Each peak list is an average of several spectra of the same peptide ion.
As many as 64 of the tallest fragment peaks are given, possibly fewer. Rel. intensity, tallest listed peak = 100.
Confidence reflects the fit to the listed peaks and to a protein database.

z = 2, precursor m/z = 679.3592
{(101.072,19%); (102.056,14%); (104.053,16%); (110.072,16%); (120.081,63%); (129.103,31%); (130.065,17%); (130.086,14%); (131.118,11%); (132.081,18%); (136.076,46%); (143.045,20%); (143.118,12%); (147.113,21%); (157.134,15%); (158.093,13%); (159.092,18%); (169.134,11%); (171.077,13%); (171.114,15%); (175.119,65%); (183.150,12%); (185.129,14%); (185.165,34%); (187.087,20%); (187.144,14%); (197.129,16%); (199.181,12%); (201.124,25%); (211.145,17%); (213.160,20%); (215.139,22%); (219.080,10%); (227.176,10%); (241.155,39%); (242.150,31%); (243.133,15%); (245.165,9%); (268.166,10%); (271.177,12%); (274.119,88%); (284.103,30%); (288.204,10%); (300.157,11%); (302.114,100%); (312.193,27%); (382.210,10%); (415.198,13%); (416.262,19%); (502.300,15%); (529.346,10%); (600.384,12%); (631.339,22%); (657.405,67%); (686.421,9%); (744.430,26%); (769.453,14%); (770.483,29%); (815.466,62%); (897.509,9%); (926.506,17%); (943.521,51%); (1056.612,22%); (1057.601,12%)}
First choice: DWLQAIES[Formyl]VIR
Estimated probability: 0.99
Formula: C61H96N16O19; Calculated mass: 1356.7038 Da; Share of listed intensity explained: 41%; Protein: Pyruvate dehydrogenase E1 component (aceE, P0AFG8); Residues whose order the peaks leave open: D1-W2, S8-V9
Annotation:
175.119,y1
288.204,y2
502.300,y4
631.339,y5
744.430,y6
815.466,y7
943.521,y8
1056.612,y9
302.114,b2
415.198,b3
158.093,y1-NH3
271.177,y2-NH3
926.506,y8-NH3
284.103,b2-H2O
274.119,a2
101.072,immonium Q
102.056,immonium E
159.092,immonium W
1057.601,y9 iso1

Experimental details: The material is from Escherichia coli. The method of fragmentation was HCD.